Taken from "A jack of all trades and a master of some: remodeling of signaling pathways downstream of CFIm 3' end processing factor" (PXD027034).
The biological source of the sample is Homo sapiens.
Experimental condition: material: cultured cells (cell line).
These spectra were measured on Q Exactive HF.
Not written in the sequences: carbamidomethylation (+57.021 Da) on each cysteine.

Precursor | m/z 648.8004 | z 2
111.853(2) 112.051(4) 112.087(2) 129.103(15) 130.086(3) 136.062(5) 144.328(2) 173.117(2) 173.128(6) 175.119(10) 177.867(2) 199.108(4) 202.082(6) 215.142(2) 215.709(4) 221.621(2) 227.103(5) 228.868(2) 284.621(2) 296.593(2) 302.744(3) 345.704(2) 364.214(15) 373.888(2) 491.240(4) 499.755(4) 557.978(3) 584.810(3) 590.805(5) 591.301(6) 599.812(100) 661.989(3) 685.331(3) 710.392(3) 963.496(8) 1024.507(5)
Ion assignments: none made
Rank 1: unknown
Observed mass: 1295.586 Da